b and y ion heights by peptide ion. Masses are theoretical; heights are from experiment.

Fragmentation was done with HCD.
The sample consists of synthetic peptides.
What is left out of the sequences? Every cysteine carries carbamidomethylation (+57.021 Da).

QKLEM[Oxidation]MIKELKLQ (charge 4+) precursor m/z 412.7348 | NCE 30
147.0764	999	y1
260.1605	522	y2
370.2449	52	b3
379.7422	524	y6^2
388.2554	366	y3
436.2842	291	y7^2
501.3395	511	y4
501.8044	332	y8^2
507.2911	161	y12^3
575.3221	203	y9^2
630.3821	596	y5
630.8381	127	b10^2
639.8434	119	y10^2
758.4771	488	y6
871.5612	88	y7

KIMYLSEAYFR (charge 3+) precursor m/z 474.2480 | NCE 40
175.1190	999	y1
242.1863	64	b2
243.1290	89	y3^2
322.1874	503	y2
373.2268	105	b3
485.2507	444	y3
536.2901	217	b4
556.2878	772	y4
649.3742	54	b5
685.3304	278	y5
772.3624	296	y6

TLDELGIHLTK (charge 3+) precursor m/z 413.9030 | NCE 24
147.1128	74	y1
215.1390	313	b2
248.1605	116	y2
249.6554	31	y4^2
306.1974	11	y5^2
330.1660	45	b3
334.7081	53	y6^2
361.2445	88	y3
391.2502	285	y7^2
440.2322	3	b8^2
455.7715	75	y8^2
459.2086	11	b4
496.7742	1	b9^2
498.3035	196	y4
513.2849	999	y9^2
547.2980	2	b10^2
569.8270	155	y10^2
572.2926	1	b5
611.3875	66	y5
629.3141	5	b6
668.4090	541	y6
742.3981	1	b7
781.4930	297	y7
879.4570	35	b8
910.5356	31	y8
992.5411	4	b9
1025.5626	22	y9

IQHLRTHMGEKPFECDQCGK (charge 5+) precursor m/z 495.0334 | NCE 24
147.1128	119	y1
204.1343	212	y2
242.1499	120	b2
246.6154	36	y4^2
296.1717	29	b7^3
358.8590	29	b9^3
364.1649	638	y3
379.2088	30	b3
384.1442	71	y6^2
443.7539	284	b7^2
492.2235	999	y4
525.9453	39	b13^3
529.2197	65	y13^3
568.9595	246	b14^3
602.3062	67	b10^2
607.2504	223	y5
622.3030	191	b15^3
660.6453	450	b16^3
698.3169	71	y17^3
703.3315	120	b17^3
727.8056	156	y12^2
767.2811	111	y6
793.3258	55	y13^2

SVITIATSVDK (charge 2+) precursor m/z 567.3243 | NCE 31
147.1128	33	y1
187.1077	639	b2
262.1397	79	y2
300.1918	149	b3
361.2082	51	y3
367.2082	22	y7^2
401.2395	125	b4
417.7320	7	y8^2
448.2402	114	y4
474.2740	40	y9^2
514.3235	14	b5
549.2878	211	y5
620.3250	617	y6
686.4083	5	b7
733.4091	538	y7
834.4567	999	y8
947.5408	669	y9

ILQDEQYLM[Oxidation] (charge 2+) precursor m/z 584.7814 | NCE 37
166.0532	999	y1
227.1754	76	b2
279.1373	257	y2
355.2340	36	b3
442.2006	33	y3
470.2609	44	b4
599.3035	53	b5
727.3621	41	b6
890.4254	21	b7

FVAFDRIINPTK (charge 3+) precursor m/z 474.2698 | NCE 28
247.1441	86	b2
318.1812	7	b3
345.2133	52	y3
421.2664	19	y7^2
425.2345	2	b7^2
459.2562	18	y4
478.7798	11	y8^2
538.7980	1	b9^2
552.3140	75	y9^2
572.3402	5	y5
587.8326	999	y10^2
637.3668	160	y11^2
685.4243	3	y6
841.5254	1	y7
849.4617	1	b7
956.5524	2	y8
962.5458	1	b8
1076.5887	1	b9
1103.6207	1	y9

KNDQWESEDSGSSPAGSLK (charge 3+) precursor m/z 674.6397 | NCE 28
147.1128	98	y1
260.1969	72	y2
286.6738	264	y6^2
330.1898	91	y7^2
336.6586	51	b5^2
347.2289	53	y3
358.1721	70	b3
401.1799	51	b6^2
404.2504	124	y4
444.6960	54	b7^2
445.7325	47	y10^2
475.2875	88	y5
486.2307	188	b4
503.2460	36	y11^2
509.2173	32	b8^2
566.7307	48	b9^2
572.3402	999	y6
610.2467	80	b10^2
638.7574	34	b11^2
659.3723	546	y7
672.3100	339	b5
675.8046	239	y14^2
682.2735	31	b12^2
746.4043	449	y8
801.3526	529	b6
803.4258	770	y9
888.3846	186	b7
890.4578	408	y10
1005.4847	333	y11
1017.4272	185	b8
1132.4541	195	b9
1219.4862	50	b10
1221.5593	99	y13
1276.5077	39	b11
1450.5717	33	b13

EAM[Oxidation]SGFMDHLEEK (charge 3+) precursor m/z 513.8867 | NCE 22
147.1128	19	y1
201.0870	25	b2
276.1554	56	y2
328.1741	19	y5^2
348.1224	12	b3
385.6876	25	y6^2
405.1980	9	y3
451.2078	121	y7^2
518.2820	15	y4
524.7421	111	y8^2
553.2527	427	y9^2
596.7688	999	y10^2
632.7523	4	b11^2
639.2443	3	b6
655.3409	12	y5
670.2865	198	y11^2
705.8051	21	y12^2
770.3679	22	y6
901.4084	16	y7
1105.4983	2	y9

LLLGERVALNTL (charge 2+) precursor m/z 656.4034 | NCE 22
132.1019	32	y1
227.1754	543	b2
233.1496	476	y2
340.2595	128	b3
347.1925	281	y3
397.2809	25	b4
426.7687	14	b8^2
460.2766	193	y4
483.3108	35	b9^2
526.3235	49	b5
531.3137	82	y5
540.3322	305	b10^2
543.3193	287	y10^2
590.8561	999	b11^2
599.8613	69	y11^2
630.3821	36	y6
682.4246	68	b6
781.4930	170	b7
786.4832	57	y7
852.5302	456	b8
915.5258	50	y8
965.6143	639	b9
972.5472	378	y9
1079.6571	472	b10
1085.6313	536	y10
1180.7048	61	b11
1198.7155	32	y11

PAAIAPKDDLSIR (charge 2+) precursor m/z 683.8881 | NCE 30
169.0972	185	b2
175.1190	63	y1
240.1343	609	b3
288.2030	9	y2
353.2183	280	b4
375.2350	11	y3
423.7376	20	y7^2
424.2554	214	b5
472.2640	131	y8^2
488.3191	154	y4
507.7826	77	y9^2
521.3082	8	b6
564.3246	62	y10^2
599.8431	188	y11^2
603.3461	92	y5
635.3617	123	y12^2
718.3730	49	y6
764.4301	15	b8
846.4680	36	y7
879.4570	48	b9
943.5208	999	y8
1014.5579	523	y9
1127.6418	127	y10
1192.6572	7	b12
1198.6790	66	y11
1269.7162	31	y12